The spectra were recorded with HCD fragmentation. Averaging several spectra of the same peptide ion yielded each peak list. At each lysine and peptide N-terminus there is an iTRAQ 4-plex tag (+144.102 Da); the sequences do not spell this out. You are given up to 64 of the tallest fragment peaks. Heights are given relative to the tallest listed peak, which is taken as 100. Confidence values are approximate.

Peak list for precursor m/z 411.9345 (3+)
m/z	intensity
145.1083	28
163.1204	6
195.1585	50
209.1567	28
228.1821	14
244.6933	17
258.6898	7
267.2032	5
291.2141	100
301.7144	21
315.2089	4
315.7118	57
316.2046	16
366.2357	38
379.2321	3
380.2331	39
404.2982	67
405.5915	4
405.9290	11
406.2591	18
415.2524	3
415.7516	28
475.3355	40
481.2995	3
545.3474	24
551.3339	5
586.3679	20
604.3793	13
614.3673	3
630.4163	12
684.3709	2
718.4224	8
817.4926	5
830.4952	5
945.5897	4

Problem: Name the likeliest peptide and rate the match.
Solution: KVNEALK [0.99]

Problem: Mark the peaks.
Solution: 291.2141 y1, 404.2982 y2, 475.3355 y3, 604.3793 y4, 718.4224 y5, 817.4926 y6, 209.1567 b1++, 258.6898 b2++, 630.4163 b3, 315.7118 b3++, 380.2331 b4++, 830.4952 b5, 415.7516 b5++, 586.3679 y4-H2O, 405.9290 parent-H2O+++, 406.2591 parent-NH3+++, 145.1083 cleaved tag

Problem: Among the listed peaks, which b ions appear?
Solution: b1, b2, b3, b4 and b5.

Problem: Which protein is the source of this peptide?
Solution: Merozoite surface protein 1 (MSP1, Q8I0U8), residues 1227 to 1233.